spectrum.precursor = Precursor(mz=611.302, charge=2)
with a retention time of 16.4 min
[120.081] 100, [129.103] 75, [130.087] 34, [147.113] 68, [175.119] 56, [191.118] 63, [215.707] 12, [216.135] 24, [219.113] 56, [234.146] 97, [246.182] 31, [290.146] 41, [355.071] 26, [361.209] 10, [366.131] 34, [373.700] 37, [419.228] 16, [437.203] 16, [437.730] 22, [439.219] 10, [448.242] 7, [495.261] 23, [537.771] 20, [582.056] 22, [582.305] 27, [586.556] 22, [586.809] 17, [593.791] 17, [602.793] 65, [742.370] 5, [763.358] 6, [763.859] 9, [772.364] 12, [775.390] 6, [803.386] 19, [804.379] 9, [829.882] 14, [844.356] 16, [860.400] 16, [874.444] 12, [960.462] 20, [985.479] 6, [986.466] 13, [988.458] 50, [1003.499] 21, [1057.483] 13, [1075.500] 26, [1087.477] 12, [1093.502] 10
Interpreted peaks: 147.113 is y1 +K, 234.146 is y2 +S, 419.228 is y4 +GQ, 874.444 is y8, 437.730 is y8++, 1003.499 is y9 +E, 537.771 is y10++ +A, 219.113 is b2 +FA, 803.386 is b7, 860.400 is b8 +G, 988.458 is b9 +Q, 1075.500 is b10 +S, 129.103 is y1-H2O, 130.087 is y1-NH3, 216.135 is y2-H2O, 985.479 is y9-H2O, 986.466 is y9-NH3, 1057.483 is b10-H2O, 191.118 is a2, 775.390 is a7, 960.462 is a9, 602.793 is prec-NH3++, 120.081 is F immonium
Call: FAENRANGQSK
Chance of being right: 0.99
Modifications: none | Elemental formula: C50H80N18O18 | Theoretical neutral mass: 1220.5898 Da | Intensity explained: 63% | Cleavages seen: 7 of 10 | Source protein: Cleavage and polyadenylation specificity factor subunit 7 (Cpsf7, Q8BTV2) | Residues: 115-125 | Neutral mass: 1220.589 Da | Order not shown by the fragments: N4-N7

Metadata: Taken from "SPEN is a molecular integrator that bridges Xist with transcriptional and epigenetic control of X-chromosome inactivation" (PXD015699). The analysed material came from Mus musculus. Sample details: material: nuclear extract; extract: GFP-trap immunoprecipitate. The peptides come from proteins digested with trypsin. Spectra from Q Exactive HF-X, fragmentation method HCD.